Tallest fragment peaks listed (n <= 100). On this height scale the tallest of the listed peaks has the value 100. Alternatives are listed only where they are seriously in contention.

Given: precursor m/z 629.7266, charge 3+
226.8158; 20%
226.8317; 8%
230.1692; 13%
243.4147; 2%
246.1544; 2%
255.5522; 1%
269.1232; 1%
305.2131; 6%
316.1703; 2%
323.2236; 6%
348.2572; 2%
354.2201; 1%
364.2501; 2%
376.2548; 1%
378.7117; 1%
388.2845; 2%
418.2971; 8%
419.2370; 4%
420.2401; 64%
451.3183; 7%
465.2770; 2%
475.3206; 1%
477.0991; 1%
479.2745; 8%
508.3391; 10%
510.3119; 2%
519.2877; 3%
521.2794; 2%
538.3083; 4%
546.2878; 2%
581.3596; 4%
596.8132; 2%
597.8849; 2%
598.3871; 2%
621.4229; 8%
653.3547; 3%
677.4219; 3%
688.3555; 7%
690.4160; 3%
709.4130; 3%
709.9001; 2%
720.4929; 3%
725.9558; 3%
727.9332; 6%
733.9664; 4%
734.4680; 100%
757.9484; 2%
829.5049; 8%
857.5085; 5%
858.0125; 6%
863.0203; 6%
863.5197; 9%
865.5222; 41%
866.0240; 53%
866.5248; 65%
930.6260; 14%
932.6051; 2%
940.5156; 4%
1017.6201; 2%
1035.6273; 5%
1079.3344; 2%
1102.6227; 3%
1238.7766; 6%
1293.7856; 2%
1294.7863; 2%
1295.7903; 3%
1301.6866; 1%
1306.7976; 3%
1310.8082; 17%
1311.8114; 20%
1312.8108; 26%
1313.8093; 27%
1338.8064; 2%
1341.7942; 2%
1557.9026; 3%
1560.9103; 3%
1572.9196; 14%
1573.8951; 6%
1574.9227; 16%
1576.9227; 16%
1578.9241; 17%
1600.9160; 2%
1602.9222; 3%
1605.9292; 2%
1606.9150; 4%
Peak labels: 451.3183 = y1 | 508.3391 = y2 | 621.4229 = y3 | 720.4929 = y4 | 930.6260 = y6 | 734.4680 = y11^2 | 420.2401 = b1 | 688.3555 = b4 | 479.2745 = b6^2 | 690.4160 = b10^2 | 677.4219 = y10-NH3^2 | 725.9558 = y11-NH3^2 | 940.5156 = b6-NH3 | 519.2877 = b7-NH3^2 | 269.1232 = PNG internal | 538.3083 = PNGIR internal | 305.2131 = cleaved tag
Best match: [TMTpro]-DPNGIRPLVLGK[TMTpro] (confident)
Modifications: a TMTpro tag on the N-terminus and a TMTpro tag on K12 | Chemical formula: C73[13C]14H149N19[15N]4O22 | Monoisotopic mass: 1886.1599 Da | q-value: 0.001 | Neutral mass: 1886.158 Da | Residues the ladder does not order: P2-G4, I5-R6, P7-L8

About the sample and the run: Proteins were digested with trypsin. Instrument: Orbitrap Fusion Lumos.